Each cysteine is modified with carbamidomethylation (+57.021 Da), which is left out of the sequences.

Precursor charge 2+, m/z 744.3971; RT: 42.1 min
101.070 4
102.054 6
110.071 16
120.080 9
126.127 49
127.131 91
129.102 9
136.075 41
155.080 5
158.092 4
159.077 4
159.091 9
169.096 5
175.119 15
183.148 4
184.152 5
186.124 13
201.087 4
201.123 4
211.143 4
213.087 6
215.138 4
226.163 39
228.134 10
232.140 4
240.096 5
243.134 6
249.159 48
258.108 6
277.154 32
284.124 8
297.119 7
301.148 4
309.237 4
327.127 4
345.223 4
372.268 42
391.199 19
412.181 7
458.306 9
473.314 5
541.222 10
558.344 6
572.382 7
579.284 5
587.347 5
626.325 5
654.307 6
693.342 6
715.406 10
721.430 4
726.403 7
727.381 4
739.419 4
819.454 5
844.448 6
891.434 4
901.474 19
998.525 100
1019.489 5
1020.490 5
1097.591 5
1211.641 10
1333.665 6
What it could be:
1. YLNVPGEQELLGR, probability 99%
Modified residues: none | Molecular formula: C66H106N18O21 | Calculated mass: 1486.7780 Da | Precursor error: +1.1 ppm | Bonds covered: 11 of 12 | Protein match: Thioredoxin reductase (trxB, A0AA45L231) | Location: 117-129 | Taxon: Actinosynnema pretiosum
Marked peaks: 101.070 -> imm. Q, 102.054 -> imm. E, 136.075 -> imm. Y, 155.080 -> int PG, 158.092 -> y1-NH3, 175.119 -> y1, 215.138 -> int EL-CO, 228.134 -> int LN, 232.140 -> y2, 240.096 -> int EQ-H2O, 243.134 -> int EL, 249.159 -> a2, 258.108 -> int EQ, 277.154 -> b2, 284.124 -> int PGE, 345.223 -> y3, 391.199 -> b3, 412.181 -> int PGEQ, 458.306 -> y4, 541.222 -> int PGEQE, 587.347 -> y5, 626.325 -> b6-H2O, 654.307 -> int PGEQEL, 715.406 -> y6, 844.448 -> y7, 901.474 -> y8, 998.525 -> y9, 1097.591 -> y10, 1211.641 -> y11

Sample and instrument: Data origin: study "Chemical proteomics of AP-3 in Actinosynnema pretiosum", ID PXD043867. Organism(s): Actinosynnema pretiosum. Conditions of this sample: strain: ATCC 31280; material: mycelium cell lysate; genotype: wild type; extract: photoaffinity probe pull-down, streptavidin enrichment; tmt mix: dead-YNE control probe (126) and QG-YNE AP-3 probe (127). Proteolytic enzyme: trypsin. MS2 spectra: HCD, acquired on Orbitrap Fusion Lumos.